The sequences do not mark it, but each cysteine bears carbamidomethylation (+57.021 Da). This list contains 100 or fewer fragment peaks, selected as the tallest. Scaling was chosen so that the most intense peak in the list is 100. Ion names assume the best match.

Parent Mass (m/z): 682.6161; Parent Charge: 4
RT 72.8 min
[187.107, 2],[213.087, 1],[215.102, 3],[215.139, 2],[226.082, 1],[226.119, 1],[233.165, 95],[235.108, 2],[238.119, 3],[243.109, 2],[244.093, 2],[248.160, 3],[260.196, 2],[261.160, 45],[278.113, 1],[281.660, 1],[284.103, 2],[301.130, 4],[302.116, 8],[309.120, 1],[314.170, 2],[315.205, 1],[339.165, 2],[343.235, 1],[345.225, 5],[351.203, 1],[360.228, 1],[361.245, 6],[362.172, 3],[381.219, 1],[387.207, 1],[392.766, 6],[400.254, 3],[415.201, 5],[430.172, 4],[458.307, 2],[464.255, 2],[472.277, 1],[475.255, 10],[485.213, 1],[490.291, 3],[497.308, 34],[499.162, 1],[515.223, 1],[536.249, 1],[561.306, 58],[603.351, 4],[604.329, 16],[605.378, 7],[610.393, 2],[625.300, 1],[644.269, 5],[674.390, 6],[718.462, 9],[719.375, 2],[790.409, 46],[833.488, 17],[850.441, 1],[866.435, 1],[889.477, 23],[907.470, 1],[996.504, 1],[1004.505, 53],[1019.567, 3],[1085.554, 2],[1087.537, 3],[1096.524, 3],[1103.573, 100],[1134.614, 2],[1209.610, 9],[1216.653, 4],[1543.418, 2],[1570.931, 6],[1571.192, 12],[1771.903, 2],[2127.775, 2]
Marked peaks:
260.196: y2 +LK
464.255: y4 +GM[Oxidation]
561.306: y5 +P
674.390: y6 +L
719.375: b6
866.435: b7 +F
1096.524: b9 +ET
1209.610: b10 +L
343.235: y3-CH4SO
400.254: y4-CH4SO
497.308: y5-CH4SO
610.393: y6-CH4SO
First choice: IAYNKEFETLKVDFLNQLPGM[Oxidation]LK, probable, 90%
Elemental formula: C126H199N29O36S
Share of listed intensity explained: 18%
Cleavages seen: 8 of 22
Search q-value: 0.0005
Neutral mass: 2726.435 Da
Residues the ladder does not order: I1-E6, E8-T9, K11-Q17, G20-M21, L22-K23

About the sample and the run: Organism(s): Schistosoma mansoni. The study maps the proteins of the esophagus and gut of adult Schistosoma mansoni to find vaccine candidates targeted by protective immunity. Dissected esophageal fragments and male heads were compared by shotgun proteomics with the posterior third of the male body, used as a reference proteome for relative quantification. Experimental condition: material: esophageal fragment; time: adult, 45 days after mouse infection. The peptides result from digestion with trypsin.